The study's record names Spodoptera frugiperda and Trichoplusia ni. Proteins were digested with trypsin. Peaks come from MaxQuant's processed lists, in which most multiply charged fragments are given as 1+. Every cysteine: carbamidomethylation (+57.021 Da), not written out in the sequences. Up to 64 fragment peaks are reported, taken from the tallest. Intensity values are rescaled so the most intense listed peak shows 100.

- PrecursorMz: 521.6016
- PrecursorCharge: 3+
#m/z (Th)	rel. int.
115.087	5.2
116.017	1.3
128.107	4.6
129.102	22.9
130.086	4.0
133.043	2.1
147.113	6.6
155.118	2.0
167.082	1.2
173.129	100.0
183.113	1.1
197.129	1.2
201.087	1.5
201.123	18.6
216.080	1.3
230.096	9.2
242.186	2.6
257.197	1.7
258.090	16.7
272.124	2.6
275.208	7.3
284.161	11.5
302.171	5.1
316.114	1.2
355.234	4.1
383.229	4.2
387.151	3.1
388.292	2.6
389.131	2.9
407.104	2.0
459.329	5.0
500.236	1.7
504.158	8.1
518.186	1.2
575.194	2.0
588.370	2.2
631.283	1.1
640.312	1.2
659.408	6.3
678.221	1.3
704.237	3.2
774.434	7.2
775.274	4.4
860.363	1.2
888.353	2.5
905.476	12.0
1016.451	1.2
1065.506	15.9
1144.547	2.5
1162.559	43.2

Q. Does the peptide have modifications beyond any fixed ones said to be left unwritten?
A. No, none.

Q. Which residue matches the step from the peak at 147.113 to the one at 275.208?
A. Between the peaks lies a gap of 128.095, matching lysine (K), for which the residue mass is 128.095.

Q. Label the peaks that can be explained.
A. 147.113 = y1 | 275.208 = y2 | 388.292 = y3 | 459.329 = y4 | 588.370 = y5 | 659.408 = y6 | 774.434 = y7 | 905.476 = y8 | 1065.506 = y9 | 1162.559 = y10 | 201.123 = b2 | 302.171 = b3 | 129.102 = y1-H2O | 130.086 = y1-NH3 | 257.197 = y2-H2O | 1144.547 = y10-H2O | 183.113 = b2-H2O | 284.161 = b3-H2O | 383.229 = b4-H2O | 640.312 = b6-H2O | 173.129 = a2 | 197.129 = internal VP | 201.087 = internal AE | 230.096 = internal PC-CO | 242.186 = internal LK | 258.090 = internal PC | 272.124 = internal AEA | 316.114 = internal DAE | 387.151 = internal DAEA | 389.131 = internal PCM | 407.104 = internal CMD | 504.158 = internal PCMD | 575.194 = internal PCMDA | 704.237 = internal PCMDAE | 133.043 = imm(C(cam))

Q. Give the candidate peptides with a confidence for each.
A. SLTVPCMDAEALKK
Probability: 0.99
Alternatives: nothing close

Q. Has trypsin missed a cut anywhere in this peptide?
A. Yes, 1; the enzyme did not cut after K13.